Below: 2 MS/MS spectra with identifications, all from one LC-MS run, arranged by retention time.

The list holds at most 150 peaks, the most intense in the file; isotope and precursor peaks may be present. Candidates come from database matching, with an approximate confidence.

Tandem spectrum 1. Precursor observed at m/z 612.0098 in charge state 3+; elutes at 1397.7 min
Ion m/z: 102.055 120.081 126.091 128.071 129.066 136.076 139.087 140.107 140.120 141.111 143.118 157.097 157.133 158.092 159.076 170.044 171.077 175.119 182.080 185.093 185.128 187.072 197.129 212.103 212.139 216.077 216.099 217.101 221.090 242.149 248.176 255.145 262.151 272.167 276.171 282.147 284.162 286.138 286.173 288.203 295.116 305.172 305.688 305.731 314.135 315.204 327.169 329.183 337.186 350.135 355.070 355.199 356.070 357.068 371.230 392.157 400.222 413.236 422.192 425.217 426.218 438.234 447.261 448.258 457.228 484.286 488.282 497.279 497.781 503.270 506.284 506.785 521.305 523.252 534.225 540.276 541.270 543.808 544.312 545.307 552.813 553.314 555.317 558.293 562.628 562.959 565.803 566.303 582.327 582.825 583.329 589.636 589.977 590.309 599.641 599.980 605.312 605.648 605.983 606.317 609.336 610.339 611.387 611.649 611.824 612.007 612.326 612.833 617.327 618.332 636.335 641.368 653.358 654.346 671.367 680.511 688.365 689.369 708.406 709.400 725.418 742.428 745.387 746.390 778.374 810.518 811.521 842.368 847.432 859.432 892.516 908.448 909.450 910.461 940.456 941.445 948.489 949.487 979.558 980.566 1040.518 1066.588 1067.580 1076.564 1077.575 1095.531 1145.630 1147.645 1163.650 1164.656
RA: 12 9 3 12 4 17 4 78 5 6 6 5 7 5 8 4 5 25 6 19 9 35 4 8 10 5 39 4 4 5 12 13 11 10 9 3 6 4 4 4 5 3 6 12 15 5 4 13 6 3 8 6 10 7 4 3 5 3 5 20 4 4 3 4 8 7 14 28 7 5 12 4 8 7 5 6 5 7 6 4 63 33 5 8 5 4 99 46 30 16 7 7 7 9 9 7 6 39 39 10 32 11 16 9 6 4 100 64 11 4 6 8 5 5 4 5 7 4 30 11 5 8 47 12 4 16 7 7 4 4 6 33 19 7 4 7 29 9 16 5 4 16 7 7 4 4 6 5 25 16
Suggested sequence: TNLATGIPSSK(prop)VK(prop)YSR, probability 0.90
Error: +4.3 ppm | Share of listed intensity explained: 23% | Backbone bonds with an ion: 13 of 15 | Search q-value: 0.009 | Taxon: Homo sapiens | Neutral mass: 1833.008 Da | Residues whose order the peaks leave open: T1-N2, T5-G6
Annotation: {"175.119": "y1", "262.151": "y2", "425.217": "y3", "609.336": "y4", "305.172": "y4(2+)", "708.406": "y5", "892.516": "y6", "979.558": "y7", "1066.588": "y8", "1163.650": "y9", "582.327": "y9(2+)", "216.099": "b2", "329.183": "b3", "400.222": "b4", "558.293": "b6", "671.367": "b7", "158.092": "y1-NH3", "1145.630": "y9-H2O", "709.400": "y12-NH3(2+)", "540.276": "b6-H2O", "541.270": "b6-NH3", "653.358": "b7-H2O", "654.346": "b7-NH3", "612.007": "prec(3+)", "355.199": "internal GIPS", "371.230": "internal SK(prop)V", "447.261": "internal VK(prop)Y", "555.317": "internal PSSK(prop)V", "136.076": "imm. Y", "217.101": "b2 iso1", "426.218": "y3 iso1", "582.825": "y9(2+) iso1", "583.329": "y9(2+) iso2", "610.339": "y4 iso1", "980.566": "y7 iso1", "1164.656": "y9 iso1"}

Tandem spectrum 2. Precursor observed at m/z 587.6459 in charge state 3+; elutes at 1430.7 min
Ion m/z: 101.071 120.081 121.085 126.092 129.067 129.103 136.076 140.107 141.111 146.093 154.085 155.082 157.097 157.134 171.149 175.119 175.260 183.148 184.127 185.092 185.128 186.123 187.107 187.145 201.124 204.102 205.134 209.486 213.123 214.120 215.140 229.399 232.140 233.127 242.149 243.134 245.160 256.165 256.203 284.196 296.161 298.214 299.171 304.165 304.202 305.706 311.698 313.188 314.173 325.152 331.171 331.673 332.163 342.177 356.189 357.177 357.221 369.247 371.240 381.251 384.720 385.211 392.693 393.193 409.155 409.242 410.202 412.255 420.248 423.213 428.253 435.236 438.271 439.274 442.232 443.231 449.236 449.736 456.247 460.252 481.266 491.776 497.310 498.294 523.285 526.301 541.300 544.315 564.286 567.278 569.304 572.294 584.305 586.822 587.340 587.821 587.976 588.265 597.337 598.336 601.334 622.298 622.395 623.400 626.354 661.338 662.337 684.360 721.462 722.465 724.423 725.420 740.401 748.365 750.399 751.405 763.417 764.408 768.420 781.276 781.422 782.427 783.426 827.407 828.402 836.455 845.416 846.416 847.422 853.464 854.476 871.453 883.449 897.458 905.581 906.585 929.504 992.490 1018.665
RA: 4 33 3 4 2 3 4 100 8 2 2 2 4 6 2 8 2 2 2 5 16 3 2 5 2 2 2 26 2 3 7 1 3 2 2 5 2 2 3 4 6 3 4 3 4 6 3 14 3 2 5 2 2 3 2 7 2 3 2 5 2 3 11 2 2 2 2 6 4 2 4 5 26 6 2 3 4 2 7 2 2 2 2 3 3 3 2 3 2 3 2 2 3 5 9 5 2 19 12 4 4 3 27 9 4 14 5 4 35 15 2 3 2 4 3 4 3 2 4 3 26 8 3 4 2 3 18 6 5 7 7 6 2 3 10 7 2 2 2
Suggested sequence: LENVQK(prop)FPSPEM(ox)IR as its M+1 isotope, probability 0.90
Share of listed intensity explained: 29% | Backbone bonds with an ion: 11 of 13 | Taxon: Homo sapiens | Neutral mass: 1759.916 Da (M+1 peak) | Residues whose order the peaks leave open: L1-E2, M12-I13
Annotation: {"175.119": "y1", "435.236": "y3", "564.286": "y4", "661.338": "y5", "331.171": "y5(2+)", "748.365": "y6", "845.416": "y7", "423.213": "y7(2+)", "992.490": "y8", "243.134": "b2", "357.177": "b3", "456.247": "b4", "584.305": "b5", "768.420": "b6", "384.720": "b6(2+)", "371.240": "y3-CH4SO", "597.337": "y5-CH4SO", "299.171": "y5-CH4SO(2+)", "781.422": "y7-CH4SO", "827.407": "y7-H2O", "750.399": "y12-H2O(2+)", "567.278": "b5-NH3", "751.405": "b6-NH3", "215.140": "a2", "428.253": "a4", "332.163": "internal FPS", "342.177": "internal NVQ", "412.255": "internal VQK(prop)", "526.301": "internal NVQK(prop)", "101.071": "imm. Q", "120.081": "imm. F", "121.085": "imm. F iso1", "331.673": "y5(2+) iso1", "598.336": "y5-CH4SO iso1", "662.337": "y5 iso1", "782.427": "y7-CH4SO iso1", "783.426": "y7-CH4SO iso2", "846.416": "y7 iso1", "847.422": "y7 iso2"}

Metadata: The sample was taken from Homo sapiens. Sample details: extract: histone enrichment, propionylation and phenyl isocyanate derivatisation. Digestion: trypsin. Spectra from Q Exactive HF.